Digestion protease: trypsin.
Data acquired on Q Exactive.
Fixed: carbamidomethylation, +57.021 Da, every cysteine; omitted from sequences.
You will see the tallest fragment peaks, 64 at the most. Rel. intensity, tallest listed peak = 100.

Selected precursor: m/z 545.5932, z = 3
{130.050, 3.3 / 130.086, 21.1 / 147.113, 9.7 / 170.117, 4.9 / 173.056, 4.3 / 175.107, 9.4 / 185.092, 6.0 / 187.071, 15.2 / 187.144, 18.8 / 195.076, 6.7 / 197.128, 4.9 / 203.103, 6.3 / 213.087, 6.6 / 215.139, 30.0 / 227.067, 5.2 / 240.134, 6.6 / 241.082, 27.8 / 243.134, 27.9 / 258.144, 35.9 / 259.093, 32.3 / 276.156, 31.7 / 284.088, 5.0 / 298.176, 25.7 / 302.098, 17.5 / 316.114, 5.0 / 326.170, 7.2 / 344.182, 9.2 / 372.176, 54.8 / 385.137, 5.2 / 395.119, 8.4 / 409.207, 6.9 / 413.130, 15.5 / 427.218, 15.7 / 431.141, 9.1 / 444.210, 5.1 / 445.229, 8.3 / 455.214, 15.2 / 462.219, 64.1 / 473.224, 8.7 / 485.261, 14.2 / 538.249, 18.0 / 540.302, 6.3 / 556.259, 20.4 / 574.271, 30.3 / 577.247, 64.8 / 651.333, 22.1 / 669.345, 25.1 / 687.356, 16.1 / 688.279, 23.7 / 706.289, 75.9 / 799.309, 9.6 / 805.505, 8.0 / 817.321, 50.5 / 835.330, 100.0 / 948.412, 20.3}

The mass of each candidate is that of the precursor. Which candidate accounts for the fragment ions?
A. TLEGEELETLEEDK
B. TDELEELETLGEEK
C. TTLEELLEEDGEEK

Option C: TTLEELLEEDGEEK. The b and y ion matches total 3 for A, 4 for B and 11 for C.

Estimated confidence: 99%
Peak labels: 835.330 y7, 706.289 y6, 577.247 y5, 462.219 y4, 372.176 internal-LEE, 817.321 y7-H2O, 258.144 y2-H2O, 259.093 internal-EE, 276.156 y2, 574.271 b5, 215.139 internal-TL, 243.134 internal-LE, 241.082 internal-EE-H2O, 298.176 b3-H2O, 669.345 b6-H2O, 688.279 y6-H2O, 130.086 y1-NH3, 556.259 b5-H2O, 948.412 y8, 187.144 internal-TL-CO, 302.098 internal-EDG, 687.356 b6, 427.218 b4-H2O, 187.071 internal-GE, 485.261 internal-LEEL, 147.113 y1, 175.107 a2, 344.182 internal-TLE, 431.141 internal-EEDG, 473.224 internal-TLEE, 445.229 b4, 326.170 internal-TLE-H2O, 203.103 b2, 185.092 b2-H2O, 444.210 y4-H2O, 284.088 internal-EDG-H2O, 316.114 internal-GEE, 197.128 internal-TL-H2O, 173.056 internal-DG